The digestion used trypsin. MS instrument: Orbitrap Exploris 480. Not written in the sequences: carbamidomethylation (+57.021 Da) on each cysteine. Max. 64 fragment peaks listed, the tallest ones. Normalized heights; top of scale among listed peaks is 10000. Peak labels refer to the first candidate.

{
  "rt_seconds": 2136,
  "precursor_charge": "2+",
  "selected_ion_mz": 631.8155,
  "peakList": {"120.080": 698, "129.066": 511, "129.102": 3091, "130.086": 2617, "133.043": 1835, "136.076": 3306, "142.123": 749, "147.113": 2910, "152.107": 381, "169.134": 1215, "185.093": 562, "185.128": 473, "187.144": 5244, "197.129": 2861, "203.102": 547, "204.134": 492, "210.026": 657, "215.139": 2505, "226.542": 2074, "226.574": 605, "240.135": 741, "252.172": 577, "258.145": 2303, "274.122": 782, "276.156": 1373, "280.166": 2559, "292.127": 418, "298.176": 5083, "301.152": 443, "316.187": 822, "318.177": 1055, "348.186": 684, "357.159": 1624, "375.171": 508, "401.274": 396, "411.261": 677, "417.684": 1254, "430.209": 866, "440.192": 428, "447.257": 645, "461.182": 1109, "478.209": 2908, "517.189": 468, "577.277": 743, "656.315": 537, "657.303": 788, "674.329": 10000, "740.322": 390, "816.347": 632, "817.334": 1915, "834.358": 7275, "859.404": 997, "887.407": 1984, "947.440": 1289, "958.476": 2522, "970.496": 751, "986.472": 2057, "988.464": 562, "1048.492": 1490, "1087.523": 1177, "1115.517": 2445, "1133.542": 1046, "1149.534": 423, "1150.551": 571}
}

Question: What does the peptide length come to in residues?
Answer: Peptide length = 11 residues.

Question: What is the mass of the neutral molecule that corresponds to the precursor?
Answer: Computed: 1261.616 Da. Method: (m/z − 1.00728) × 2.

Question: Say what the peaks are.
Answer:
y6: 674.329
y7: 834.358
a2: 187.144
b3-H2O: 298.176
y1-H2O: 129.102
y1: 147.113
y4: 478.209
b2-H2O: 197.129
y1-NH3: 130.086
b2: 215.139
y7-NH3: 817.334
imm(C(cam)): 133.043
int(CPV): 357.159
y9: 1048.492
y8: 947.440
y7^2: 417.684
y4-NH3: 461.182
y3: 318.177
b3: 316.187
y6-NH3: 657.303
int(IC): 274.122
y5: 577.277
b4-H2O: 411.261
int(TT-H2O): 185.093
int(TT): 203.102
int(TIC): 375.171
y2: 204.134
int(CPVC): 517.189
y3-NH3: 301.152
y10: 1149.534

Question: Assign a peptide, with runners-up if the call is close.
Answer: {"LTTICPVCNGK": 0.99}

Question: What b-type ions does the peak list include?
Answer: b2 and b3.